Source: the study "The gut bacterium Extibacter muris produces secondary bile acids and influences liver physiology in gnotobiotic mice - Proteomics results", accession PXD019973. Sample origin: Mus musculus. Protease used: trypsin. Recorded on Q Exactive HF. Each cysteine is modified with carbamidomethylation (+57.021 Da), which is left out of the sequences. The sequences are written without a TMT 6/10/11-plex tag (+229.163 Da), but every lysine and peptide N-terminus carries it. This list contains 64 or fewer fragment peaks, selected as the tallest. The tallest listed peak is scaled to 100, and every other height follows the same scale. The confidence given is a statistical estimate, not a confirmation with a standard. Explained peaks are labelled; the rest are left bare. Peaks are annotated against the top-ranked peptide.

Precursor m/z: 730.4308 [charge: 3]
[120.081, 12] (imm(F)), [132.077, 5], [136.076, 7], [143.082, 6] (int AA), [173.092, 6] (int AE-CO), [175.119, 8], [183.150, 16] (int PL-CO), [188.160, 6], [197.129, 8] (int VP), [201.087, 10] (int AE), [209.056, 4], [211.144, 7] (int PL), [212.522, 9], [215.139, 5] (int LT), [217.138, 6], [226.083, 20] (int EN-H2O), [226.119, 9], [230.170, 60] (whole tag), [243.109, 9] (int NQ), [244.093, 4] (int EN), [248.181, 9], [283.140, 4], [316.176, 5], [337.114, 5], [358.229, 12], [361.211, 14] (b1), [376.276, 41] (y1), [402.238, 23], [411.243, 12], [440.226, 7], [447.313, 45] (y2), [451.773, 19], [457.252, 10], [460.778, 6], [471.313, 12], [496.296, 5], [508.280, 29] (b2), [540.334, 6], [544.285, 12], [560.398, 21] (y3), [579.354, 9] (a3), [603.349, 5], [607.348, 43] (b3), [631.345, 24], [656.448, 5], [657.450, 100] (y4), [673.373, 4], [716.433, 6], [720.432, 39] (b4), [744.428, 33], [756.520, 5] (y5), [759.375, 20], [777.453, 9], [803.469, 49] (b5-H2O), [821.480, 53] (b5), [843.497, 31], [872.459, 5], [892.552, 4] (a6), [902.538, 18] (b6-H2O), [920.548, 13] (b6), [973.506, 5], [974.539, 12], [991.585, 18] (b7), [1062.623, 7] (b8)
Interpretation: MFVLTVAAENQVPLAK
P(correct): 0.99
PTMs: only the fixed ones | Chemical formula: C95[13C]8H171N21[15N]2O26S | Precursor mass error: +0.5 ppm | Matched intensity: 65% | Source protein: Cadherin-2 (Cdh2, P15116) | Protein positions: 457-472 | Species: Mus musculus | Measured neutral mass: 2188.271 Da | Stretches of unproven order: E9-Q11